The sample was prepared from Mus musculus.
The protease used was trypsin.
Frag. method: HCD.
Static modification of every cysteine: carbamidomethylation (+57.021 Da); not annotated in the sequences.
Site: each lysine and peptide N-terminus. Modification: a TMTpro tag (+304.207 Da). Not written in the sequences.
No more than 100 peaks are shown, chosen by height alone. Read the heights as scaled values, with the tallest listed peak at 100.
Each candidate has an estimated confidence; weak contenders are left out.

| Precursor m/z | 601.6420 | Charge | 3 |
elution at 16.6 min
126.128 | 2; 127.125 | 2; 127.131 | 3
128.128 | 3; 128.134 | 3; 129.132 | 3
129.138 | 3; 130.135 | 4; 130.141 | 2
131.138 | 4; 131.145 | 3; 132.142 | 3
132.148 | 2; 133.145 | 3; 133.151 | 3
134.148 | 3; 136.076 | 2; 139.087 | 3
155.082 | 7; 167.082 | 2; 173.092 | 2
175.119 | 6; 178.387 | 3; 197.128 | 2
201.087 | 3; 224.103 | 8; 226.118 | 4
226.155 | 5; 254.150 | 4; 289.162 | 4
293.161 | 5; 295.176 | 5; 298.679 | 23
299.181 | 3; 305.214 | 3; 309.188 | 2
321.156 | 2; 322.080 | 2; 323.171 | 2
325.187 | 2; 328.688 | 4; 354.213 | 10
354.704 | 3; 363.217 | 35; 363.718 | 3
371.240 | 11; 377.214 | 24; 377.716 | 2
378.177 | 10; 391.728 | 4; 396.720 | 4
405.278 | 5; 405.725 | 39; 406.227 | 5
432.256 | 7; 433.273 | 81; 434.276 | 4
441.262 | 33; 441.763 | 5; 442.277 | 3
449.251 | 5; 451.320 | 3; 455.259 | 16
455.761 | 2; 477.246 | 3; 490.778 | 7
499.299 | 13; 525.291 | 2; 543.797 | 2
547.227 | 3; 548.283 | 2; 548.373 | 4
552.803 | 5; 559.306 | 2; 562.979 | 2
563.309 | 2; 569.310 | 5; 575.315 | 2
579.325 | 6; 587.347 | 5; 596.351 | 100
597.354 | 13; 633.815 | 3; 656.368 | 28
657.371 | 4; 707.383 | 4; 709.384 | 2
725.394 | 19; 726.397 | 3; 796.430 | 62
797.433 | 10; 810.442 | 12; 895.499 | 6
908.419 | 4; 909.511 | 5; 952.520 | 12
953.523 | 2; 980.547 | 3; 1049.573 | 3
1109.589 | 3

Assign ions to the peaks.
175.119 = y1 +R, 371.240 = y3 +PV, 442.277 = y4 +A, 499.299 = y5 +G, 596.351 = y6 +P, 298.679 = y6++, 725.394 = y7 +E, 796.430 = y8 +A, 895.499 = y9 +V, 952.520 = y10 +G, 1049.573 = y11 +P, 525.291 = y11++, 433.273 = b1 +Q, 587.347 = b3 +PG, 908.419 = b6 +S[Phospho]PG, 354.213 = y3-NH3, 579.325 = y6-NH3, 707.383 = y7-H2O, 656.368 = b4-H3PO4, 810.442 = b6-H3PO4, 909.511 = b7-H3PO4, 980.547 = b8-H3PO4, 1109.589 = b9-H3PO4, 405.278 = a1, 155.082 = int. PG, 173.092 = int. AE-CO, 197.128 = int. PV, 201.087 = int. AE, 226.118 = int. PGA, 254.150 = int. PGV, 322.080 = int. PGS[Phospho], 323.171 = int. PGAP, 325.187 = int. PGVA, 305.214 = tag ion, 126.128 = reporter ion, 127.125 = reporter ion, 127.131 = reporter ion, 128.128 = reporter ion, 128.134 = reporter ion, 129.132 = reporter ion, 129.138 = reporter ion, 130.135 = reporter ion, 130.141 = reporter ion, 131.138 = reporter ion, 131.145 = reporter ion, 132.142 = reporter ion, 132.148 = reporter ion, 133.145 = reporter ion, 133.151 = reporter ion, 134.148 = reporter ion, 299.181 = y6++ isotope, 434.276 = b1 isotope, 597.354 = y6 isotope, 657.371 = b4-H3PO4 isotope, 726.397 = y7 isotope, 797.433 = y8 isotope, 953.523 = y10 isotope

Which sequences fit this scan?
1. QPGS[Phospho]PGVAEPGAPVR, probability 99%

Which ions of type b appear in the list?
b1, b3 and b6.